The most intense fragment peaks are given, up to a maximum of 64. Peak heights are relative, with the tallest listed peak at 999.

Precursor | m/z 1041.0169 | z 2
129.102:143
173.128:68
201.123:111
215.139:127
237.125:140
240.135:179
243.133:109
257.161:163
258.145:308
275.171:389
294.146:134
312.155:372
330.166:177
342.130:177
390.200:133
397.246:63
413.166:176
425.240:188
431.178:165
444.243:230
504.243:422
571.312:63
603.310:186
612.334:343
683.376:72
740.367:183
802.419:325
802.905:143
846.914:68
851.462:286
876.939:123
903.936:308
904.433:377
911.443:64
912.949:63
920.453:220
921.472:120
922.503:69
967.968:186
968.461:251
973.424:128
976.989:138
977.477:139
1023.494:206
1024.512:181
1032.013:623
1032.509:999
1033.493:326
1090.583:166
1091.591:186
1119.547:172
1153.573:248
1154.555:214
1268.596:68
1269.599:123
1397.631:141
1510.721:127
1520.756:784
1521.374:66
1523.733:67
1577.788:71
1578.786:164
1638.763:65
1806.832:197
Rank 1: ELSIQIEDERQHVNDQK [0.99]
PTMs: none | Chemical formula: C86H141N27O33 | Theoretical neutral mass: 2080.0185 Da | Explained intensity: 54% | Protein match: Cingulin (CGN, Q9P2M7) | Protein positions: 1084-1100 | Protein's organism: Homo sapiens | Precursor neutral mass: 2080.019 Da
Annotated peaks: y1-H2O 129.102, internal-LS-CO 173.128, internal-LS 201.123, a2 215.139, b2 243.133, y2-H2O 257.161, y2-NH3 258.145, y2 275.171, b3-H2O 312.155, b3 330.166, y3 390.200, b4-H2O 425.240, y4 504.243, b5 571.312, y5 603.310, y6 740.367, b15++ 903.936, b15++ M+1 904.433, b8-NH3 911.443, b16++ 967.968, b16++ M+1 968.461, y8 1024.512, precursor-H2O++ 1032.013, precursor-NH3++ 1032.509, y9 1153.573, y10 1268.596, y11 1397.631, y12 1510.721, b13 1577.788, y13 1638.763, b15 1806.832

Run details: Taxon: Homo sapiens. The sample: method: Q Exactive, LC-MS/MS. The digesting enzyme was trypsin. Fragmentation technique: HCD.